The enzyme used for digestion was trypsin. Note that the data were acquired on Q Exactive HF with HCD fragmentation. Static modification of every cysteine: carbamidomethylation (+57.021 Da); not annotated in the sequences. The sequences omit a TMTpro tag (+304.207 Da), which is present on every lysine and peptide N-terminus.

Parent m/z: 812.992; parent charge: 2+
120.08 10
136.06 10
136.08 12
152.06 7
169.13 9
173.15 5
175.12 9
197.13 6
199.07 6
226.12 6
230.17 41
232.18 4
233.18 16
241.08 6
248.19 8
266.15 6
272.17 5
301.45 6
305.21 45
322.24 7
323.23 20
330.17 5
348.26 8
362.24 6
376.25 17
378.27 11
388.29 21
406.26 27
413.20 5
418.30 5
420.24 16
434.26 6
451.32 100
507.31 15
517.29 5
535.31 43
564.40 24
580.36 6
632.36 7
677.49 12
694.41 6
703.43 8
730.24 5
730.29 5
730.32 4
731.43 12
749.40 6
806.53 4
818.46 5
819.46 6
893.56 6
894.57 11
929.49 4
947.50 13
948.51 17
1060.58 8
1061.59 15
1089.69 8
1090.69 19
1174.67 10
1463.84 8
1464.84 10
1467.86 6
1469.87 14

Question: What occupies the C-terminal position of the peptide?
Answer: Lysine (K).

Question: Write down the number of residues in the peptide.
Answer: 9 residues long.

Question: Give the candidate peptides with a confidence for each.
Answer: ETNLGEIIK
Chance of being right: 99%
Lower-ranked matches: n/a

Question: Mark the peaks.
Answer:
- y1, 451.32
- intact tag, 305.21
- b2, 535.31
- a1, 406.26
- y2, 564.40
- y7, 1090.69
- b6, 948.51
- a2, 507.31
- y3, 677.49
- b8, 1174.67
- b1, 434.26
- b5, 819.46
- b2-H2O, 517.29
- y4, 806.53

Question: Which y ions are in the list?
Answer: y1, y2, y3, y4 and y7.